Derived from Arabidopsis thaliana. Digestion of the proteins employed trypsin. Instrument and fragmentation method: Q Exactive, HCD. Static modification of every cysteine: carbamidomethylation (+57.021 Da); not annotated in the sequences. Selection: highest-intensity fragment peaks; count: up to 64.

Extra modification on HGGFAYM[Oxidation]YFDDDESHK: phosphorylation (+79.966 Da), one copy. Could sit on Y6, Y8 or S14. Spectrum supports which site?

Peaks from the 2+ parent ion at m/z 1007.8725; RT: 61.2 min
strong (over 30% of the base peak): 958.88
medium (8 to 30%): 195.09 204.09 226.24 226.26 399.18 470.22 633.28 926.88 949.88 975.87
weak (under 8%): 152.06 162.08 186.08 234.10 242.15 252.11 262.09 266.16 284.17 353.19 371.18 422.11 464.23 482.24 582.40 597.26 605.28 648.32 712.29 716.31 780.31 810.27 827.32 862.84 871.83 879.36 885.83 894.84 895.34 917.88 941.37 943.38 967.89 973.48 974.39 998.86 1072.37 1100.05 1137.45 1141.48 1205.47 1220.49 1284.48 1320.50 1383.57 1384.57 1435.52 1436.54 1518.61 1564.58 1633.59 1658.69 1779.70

The modification is on S14: HGGFAYM[Oxidation]YFDDDES[Phospho]HK. It is S14, and not Y8, that fits y6 at 810.27, b10 at 1205.47 and b12 at 1435.52. What is seen for b6 at 633.28, b7 at 780.31 and b10 at 1205.47 fits S14 and does not fit Y6.

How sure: almost certain
Fragment matches: 195.09: b2 | 234.10: b3-H2O | 252.11: b3 | 266.16: y2-H2O | 284.17: y2 | 353.19: y3-H3PO4 | 371.18: a4 | 399.18: b4 | 470.22: b5 | 482.24: y4-H3PO4 | 597.26: y5-H3PO4 | 605.28: a6 | 633.28: b6 | 712.29: y6-H3PO4 | 716.31: b7-CH4SO | 780.31: b7 | 810.27: y6 | 827.32: y7-H3PO4 | 885.83: b15-H3PO4 2+ | 943.38: b8 | 958.88: prec-H3PO4 2+ | 974.39: y8-H3PO4 | 975.87: prec-CH4SO 2+ | 998.86: prec-H2O 2+ | 1072.37: y8 | 1137.45: y9-H3PO4 | 1141.48: b10-CH4SO | 1205.47: b10 | 1284.48: y10-H3PO4 | 1320.50: b11 | 1435.52: b12 | 1436.54: b12 isotope | 1564.58: b13 | 1633.59: b14-H3PO4 | 1779.70: y15-H3PO4